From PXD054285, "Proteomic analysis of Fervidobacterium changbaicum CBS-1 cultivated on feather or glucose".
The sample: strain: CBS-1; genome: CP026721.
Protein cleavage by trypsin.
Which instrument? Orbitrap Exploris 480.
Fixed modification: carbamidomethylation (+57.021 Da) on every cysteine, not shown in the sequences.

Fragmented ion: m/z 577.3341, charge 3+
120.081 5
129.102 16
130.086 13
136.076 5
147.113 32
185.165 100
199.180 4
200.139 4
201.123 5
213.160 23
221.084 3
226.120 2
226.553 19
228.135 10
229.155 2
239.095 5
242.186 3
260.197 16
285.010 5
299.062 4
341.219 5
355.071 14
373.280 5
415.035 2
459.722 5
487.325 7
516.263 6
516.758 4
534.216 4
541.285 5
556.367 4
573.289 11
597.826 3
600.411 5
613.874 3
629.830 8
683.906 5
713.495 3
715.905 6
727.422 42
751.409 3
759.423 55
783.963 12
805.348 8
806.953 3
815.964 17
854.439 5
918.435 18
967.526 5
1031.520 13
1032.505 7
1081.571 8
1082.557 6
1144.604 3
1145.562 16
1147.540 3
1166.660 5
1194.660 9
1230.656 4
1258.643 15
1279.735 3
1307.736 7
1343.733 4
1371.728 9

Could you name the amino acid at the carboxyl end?
K, that is, lysine.

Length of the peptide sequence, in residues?
15 residues long.

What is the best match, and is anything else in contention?
VLSGM(+15.99)DRLEIINLIK
Conf.: 99%

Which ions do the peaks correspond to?
147.113 -> y1, 260.197 -> y2, 373.280 -> y3, 487.325 -> y4, 600.411 -> y5, 713.495 -> y6, 556.367 -> y9 2+, 613.874 -> y10 2+, 715.905 -> y12 2+, 759.423 -> y13 2+, 815.964 -> y14 2+, 213.160 -> b2, 129.102 -> y1-H2O, 130.086 -> y1-NH3, 242.186 -> y2-H2O, 683.906 -> y12-CH4SO 2+, 727.422 -> y13-CH4SO 2+, 783.963 -> y14-CH4SO 2+, 806.953 -> y14-H2O 2+, 185.165 -> a2, 200.139 -> int(IN-CO), 201.123 -> int(LS), 228.135 -> int(IN), 341.219 -> int(IIN)

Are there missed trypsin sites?
1 missed: after R7.

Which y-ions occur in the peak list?
y1, y2, y3, y4, y5, y6, y9, y10, y12, y13 and y14.

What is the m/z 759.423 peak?
The peak at m/z 759.423 belongs to y13 2+, i.e. the last 13 residues (SGMDRLEIINLIK), charge 2+.